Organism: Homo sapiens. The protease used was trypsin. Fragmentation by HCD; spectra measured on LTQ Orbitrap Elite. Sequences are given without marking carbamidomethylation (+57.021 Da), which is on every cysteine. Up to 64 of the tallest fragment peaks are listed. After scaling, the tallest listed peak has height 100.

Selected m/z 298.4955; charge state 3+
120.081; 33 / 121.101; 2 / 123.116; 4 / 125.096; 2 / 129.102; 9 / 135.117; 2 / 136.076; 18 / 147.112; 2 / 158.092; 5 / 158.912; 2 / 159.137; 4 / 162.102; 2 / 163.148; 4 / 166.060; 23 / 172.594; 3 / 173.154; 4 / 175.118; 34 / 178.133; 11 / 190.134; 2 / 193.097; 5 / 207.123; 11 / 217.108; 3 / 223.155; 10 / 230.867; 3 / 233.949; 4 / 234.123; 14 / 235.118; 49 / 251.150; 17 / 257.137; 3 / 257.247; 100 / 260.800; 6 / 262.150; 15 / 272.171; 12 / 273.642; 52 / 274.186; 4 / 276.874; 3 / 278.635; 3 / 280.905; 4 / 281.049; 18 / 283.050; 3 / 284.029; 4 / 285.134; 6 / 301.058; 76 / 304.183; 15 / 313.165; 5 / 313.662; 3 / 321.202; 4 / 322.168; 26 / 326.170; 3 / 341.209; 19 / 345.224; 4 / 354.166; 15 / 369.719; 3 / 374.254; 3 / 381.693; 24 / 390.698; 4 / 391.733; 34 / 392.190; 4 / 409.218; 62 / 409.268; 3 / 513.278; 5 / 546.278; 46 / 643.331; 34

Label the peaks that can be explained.
m/z 175.118: y1
m/z 262.150: y2
m/z 409.218: y3
m/z 546.278: y4
m/z 273.642: y4²⁺
m/z 643.331: y5
m/z 322.168: y5²⁺
m/z 390.698: y6²⁺
m/z 260.800: y6³⁺
m/z 251.150: b2
m/z 158.092: y1-NH3
m/z 392.190: y3-NH3
m/z 313.165: y5-H2O²⁺
m/z 381.693: y6-H2O²⁺
m/z 223.155: a2
m/z 207.123: int HP-CO
m/z 235.118: int HP
m/z 257.137: int HF-CO
m/z 285.134: int HF
m/z 120.081: immonium F

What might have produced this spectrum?
1. LHPHFSR 99%